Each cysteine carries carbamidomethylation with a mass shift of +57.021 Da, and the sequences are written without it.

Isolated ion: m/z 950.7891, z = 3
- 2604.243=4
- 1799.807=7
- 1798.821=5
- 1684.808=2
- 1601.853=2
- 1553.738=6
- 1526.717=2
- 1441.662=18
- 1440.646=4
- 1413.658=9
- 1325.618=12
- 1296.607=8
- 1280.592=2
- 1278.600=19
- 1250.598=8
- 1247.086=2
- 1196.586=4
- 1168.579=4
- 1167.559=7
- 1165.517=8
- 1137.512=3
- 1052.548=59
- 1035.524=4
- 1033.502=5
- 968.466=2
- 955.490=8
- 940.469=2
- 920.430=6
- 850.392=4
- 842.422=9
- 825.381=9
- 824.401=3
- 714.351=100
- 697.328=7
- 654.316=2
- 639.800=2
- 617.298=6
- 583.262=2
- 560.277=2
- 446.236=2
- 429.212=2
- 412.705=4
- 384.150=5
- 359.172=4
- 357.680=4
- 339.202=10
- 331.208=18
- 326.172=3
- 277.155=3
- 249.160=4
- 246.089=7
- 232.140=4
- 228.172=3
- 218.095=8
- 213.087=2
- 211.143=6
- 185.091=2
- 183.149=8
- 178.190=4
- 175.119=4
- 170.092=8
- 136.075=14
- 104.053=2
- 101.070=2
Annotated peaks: 175.12: y1, 232.14: y2, 331.21: y3, 446.24: y4, 560.28: y5, 617.30: y6, 714.35: y7, 357.68: y7 2+, 842.42: y8, 955.49: y9, 1052.55: y10, 1167.56: y11, 1296.61: y12, 246.09: b2, 359.17: b3, 850.39: b7, 1165.52: b10, 583.26: b10 2+, 1278.60: b11, 639.80: b11 2+, 1441.66: b12, 1798.82: b15, 429.21: y4-NH3, 697.33: y7-NH3, 824.40: y8-H2O, 825.38: y8-NH3, 412.71: y8-H2O 2+, 1035.52: y10-NH3, 1137.51: b20-NH3 2+, 218.10: a2, 1250.60: a11, 1413.66: a12, 183.15: internal PL-CO, 185.09: internal PS, 211.14: internal PL, 213.09: internal DP, 249.16: internal LY-CO, 277.16: internal LY, 326.17: internal DPL, 339.20: internal PLQ, 384.15: internal PGND, 101.07: immonium Q, 104.05: immonium M, 136.08: immonium Y
Candidate peptides:
- NMLDGYRPSMLYIEDPLQPGNDVGR: 0.99
Elemental formula: C123H192N34O40S2; Calculated mass: 2849.3476 Da; Error: -0.8 ppm; Bond coverage: 18 of 24; Precursor neutral mass: 2849.345 Da; Order not shown by the fragments: N1-M2, D4-R7, P8-M10

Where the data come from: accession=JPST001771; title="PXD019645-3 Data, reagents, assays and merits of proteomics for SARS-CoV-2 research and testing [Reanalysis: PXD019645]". Sample details: material: cells. The digestion used trypsin. Source instrument: Orbitrap Fusion Lumos.